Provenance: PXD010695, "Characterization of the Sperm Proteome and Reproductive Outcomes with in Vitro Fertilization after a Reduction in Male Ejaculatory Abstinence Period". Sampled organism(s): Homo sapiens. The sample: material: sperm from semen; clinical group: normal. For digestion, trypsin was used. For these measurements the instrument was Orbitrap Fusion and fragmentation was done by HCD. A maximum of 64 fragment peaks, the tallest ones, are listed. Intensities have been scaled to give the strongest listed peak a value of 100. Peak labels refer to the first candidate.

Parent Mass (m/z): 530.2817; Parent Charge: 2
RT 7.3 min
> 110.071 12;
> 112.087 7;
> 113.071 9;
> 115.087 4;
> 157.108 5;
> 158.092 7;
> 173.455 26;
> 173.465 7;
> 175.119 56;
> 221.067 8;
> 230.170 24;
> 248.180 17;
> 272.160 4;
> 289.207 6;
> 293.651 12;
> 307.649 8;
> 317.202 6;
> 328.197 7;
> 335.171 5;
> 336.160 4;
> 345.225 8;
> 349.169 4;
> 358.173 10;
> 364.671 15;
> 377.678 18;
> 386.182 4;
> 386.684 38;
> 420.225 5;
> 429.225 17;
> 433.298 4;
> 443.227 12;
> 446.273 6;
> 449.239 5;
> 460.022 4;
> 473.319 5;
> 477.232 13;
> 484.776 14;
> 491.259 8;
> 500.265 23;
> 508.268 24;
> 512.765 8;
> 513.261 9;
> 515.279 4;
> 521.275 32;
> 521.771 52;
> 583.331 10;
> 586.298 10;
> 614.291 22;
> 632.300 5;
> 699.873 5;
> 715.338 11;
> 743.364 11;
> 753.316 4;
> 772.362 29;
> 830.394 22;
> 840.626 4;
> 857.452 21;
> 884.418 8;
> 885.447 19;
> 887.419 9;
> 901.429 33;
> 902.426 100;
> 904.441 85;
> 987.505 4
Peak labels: [(110.071, "imm. H"), (112.087, "imm. R-NH3"), (157.108, "y1-H2O"), (158.092, "y1-NH3"), (175.119, "y1"), (230.170, "tag ion"), (272.160, "int TGL"), (289.207, "a1"), (317.202, "b1"), (328.197, "y3-NH3"), (345.225, "y3"), (349.169, "b4-H2O^2+"), (358.173, "b4^2+"), (377.678, "b5-H2O^2+"), (386.684, "b5^2+"), (443.227, "b6^2+"), (446.273, "y4"), (449.239, "a2"), (477.232, "b2"), (521.275, "p-H2O^2+"), (521.771, "p-NH3^2+"), (583.331, "y5"), (586.298, "a3"), (614.291, "b3"), (715.338, "b4"), (743.364, "y6"), (772.362, "b5"), (857.452, "a6"), (885.447, "b6")]
First choice: [+229.1629]-SC[+57.0215]HTGLR (confidence 0.99)
Modifications: a TMT 6/10/11-plex tag on the N-terminus and carbamidomethylation on C2
Chemical formula: C40[13C]4H75N14[15N]O13S
Bond coverage: 6 of 6
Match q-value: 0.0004
Protein match: Lactotransferrin (LTF, P02788)
Species: Homo sapiens
Neutral mass: 1058.549 Da
Stretches of unproven order: none